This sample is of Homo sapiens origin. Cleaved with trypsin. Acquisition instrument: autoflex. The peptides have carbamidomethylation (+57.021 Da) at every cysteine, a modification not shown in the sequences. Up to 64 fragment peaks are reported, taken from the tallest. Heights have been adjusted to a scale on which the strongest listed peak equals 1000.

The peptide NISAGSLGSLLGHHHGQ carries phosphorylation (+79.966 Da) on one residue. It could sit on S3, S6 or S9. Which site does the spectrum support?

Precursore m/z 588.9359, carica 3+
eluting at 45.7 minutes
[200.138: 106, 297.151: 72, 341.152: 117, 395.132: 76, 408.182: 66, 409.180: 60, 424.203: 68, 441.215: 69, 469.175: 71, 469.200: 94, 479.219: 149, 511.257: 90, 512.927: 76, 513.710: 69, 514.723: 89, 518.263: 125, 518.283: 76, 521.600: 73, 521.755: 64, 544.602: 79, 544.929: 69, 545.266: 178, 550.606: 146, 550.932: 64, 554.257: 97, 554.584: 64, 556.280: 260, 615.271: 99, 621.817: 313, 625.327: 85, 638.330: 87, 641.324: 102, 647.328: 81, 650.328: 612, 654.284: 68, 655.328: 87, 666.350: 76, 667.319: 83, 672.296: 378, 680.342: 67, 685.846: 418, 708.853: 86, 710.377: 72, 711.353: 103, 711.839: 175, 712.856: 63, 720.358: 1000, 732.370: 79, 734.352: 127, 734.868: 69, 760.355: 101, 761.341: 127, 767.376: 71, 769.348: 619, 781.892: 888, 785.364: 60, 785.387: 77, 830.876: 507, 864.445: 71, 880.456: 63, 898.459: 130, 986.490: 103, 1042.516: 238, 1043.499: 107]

On the basis of y12^2 at 621.817, y13^2 at 650.328 and y14^2 at 685.846, the site that fits is S3, not S6. There is a fit between y12^2 at 621.817, y13^2 at 650.328 and y14^2 at 685.846 and S3, and none between y12^2 at 621.817, y13^2 at 650.328 and y14^2 at 685.846 and S9. Assigned site S3: NIS[Phospho]AGSLGSLLGHHHGQ.

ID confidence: 99%
Explained peaks:
a2 200.138
b3-H3PO4 297.151
y3 341.152
b3 395.132
y8-NH3^2 441.215
internal GHHH 469.200
y10^2 521.755
p-H3PO4^3 556.280
y5 615.271
y12^2 621.817
b7-H3PO4 625.327
y13-H2O^2 641.324
y13^2 650.328
y6 672.296
y14^2 685.846
y15-H3PO4^2 720.358
b15-H3PO4^2 732.370
y15-H2O^2 760.355
y15^2 769.348
y7 785.387
y8 898.459
y10 1042.516